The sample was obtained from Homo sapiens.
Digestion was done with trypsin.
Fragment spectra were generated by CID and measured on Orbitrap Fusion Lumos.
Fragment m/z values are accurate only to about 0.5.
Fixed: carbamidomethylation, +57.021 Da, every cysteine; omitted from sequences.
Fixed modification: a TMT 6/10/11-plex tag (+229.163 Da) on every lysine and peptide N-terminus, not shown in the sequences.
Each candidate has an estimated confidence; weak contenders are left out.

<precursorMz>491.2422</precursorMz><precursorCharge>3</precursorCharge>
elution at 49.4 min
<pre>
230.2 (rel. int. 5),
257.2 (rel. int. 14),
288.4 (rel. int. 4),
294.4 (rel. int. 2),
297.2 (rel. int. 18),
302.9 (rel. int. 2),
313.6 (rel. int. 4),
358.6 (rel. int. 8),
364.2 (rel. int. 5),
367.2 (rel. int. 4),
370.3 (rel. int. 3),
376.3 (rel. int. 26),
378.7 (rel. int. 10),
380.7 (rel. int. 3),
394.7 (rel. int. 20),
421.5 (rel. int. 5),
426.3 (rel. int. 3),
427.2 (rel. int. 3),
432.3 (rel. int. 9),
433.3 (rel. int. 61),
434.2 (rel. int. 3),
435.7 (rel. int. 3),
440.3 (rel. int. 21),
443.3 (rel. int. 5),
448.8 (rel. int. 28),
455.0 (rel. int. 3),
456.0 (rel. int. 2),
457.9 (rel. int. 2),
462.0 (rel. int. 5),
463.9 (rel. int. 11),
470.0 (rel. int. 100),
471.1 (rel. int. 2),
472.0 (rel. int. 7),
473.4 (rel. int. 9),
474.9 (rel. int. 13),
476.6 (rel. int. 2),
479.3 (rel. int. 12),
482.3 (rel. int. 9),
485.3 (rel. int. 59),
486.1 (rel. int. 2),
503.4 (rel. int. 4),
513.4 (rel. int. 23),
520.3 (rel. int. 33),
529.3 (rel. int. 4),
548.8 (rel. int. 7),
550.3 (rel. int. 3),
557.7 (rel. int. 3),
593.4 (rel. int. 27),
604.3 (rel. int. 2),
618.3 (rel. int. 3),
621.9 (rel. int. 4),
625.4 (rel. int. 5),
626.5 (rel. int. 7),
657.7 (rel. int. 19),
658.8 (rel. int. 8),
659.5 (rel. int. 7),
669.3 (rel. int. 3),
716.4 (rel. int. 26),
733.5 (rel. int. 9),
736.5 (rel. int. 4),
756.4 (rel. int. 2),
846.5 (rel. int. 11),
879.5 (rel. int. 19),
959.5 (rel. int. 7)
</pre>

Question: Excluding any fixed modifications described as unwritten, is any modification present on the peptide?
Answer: Nope.

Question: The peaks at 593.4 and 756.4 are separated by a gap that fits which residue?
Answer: With a residue mass of 163.1, tyrosine (Y) matches the gap of 163.0.

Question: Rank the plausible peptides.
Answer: YYCYCGK
Estimated probability: 0.95

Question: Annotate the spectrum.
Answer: 376.3 -> y1, 433.3 -> y2, 593.4 -> y3, 297.2 -> y3^2, 756.4 -> y4, 378.7 -> y4^2, 716.4 -> b3, 879.5 -> b4, 440.3 -> b4^2, 520.3 -> b5^2, 548.8 -> b6^2, 485.3 -> precursor-H2O^3, 434.2 -> y2 iso1

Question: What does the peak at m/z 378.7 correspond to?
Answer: At m/z 378.7 the ion is y4^2, which denotes the last 4 residues (YCGK), charge 2+.